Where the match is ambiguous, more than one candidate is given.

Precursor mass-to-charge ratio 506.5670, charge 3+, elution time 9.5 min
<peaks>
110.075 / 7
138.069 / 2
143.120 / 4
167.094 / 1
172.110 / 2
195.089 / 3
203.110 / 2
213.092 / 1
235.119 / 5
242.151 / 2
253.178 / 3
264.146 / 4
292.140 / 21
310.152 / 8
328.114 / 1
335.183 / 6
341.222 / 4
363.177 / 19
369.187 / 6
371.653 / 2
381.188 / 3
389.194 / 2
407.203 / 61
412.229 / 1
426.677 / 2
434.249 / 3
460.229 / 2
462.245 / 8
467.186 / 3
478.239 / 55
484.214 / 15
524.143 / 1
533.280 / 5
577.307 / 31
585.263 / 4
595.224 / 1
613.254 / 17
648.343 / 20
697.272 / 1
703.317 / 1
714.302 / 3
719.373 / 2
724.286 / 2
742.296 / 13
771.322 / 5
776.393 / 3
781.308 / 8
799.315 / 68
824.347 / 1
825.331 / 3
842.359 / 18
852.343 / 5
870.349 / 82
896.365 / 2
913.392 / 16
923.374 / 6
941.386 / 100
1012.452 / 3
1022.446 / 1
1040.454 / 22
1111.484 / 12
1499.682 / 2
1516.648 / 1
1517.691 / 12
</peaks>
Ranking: {"RPDDEEGAAVAPGHP": 0.99}
Chemical formula: C63H96N20O24
Monoisotopic mass: 1516.6906 Da
Precursor error: -7.5 ppm
Explained intensity: 90%
Backbone bonds with an ion: 10 of 14
Protein's organism: Homo sapiens
Matched peaks:
941.39  b9
870.35  b8
799.32  b7
407.20  y4
478.24  y5
577.31  y6
1040.45  b10
292.14  y3-H2O
648.34  y7
363.18  internal-APGH
842.36  a8
613.25  b5
913.39  a9
484.21  b4
742.30  b6
1111.48  b11
1517.69  precursor
781.31  b7-H2O
310.15  y3
923.37  b9-H2O
369.19  b3
852.34  b8-H2O
235.12  y2-H2O
771.32  a7
585.26  a5
467.19  b4-NH3
714.30  a6
776.39  y9
195.09  internal-GH
1012.45  a10
724.29  b6-H2O
389.19  y4-H2O
242.15  internal-AAV
371.65  b6++
426.68  b8-H2O++
719.37  y8
328.11  internal-PDD
167.09  internal-GH-CO
1022.45  b10-H2O

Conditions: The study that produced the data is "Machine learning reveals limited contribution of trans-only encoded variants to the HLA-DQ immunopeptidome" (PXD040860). The material is from Homo sapiens. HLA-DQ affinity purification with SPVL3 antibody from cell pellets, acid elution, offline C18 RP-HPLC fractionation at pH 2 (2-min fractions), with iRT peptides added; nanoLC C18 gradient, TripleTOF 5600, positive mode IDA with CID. Experimental condition: run type: fraction series; strain: IHW09090; material: HLA-homozygous B lymphoblastoid cells; medium: RPMI with 15% fetal bovine serum and sodium pyruvate; extract: HLA-DQ-bound peptides (SPVL3 antibody affinity eluate); fraction: RP-HPLC fraction 15. No protease was added before measurement. Run on TripleTOF 5600.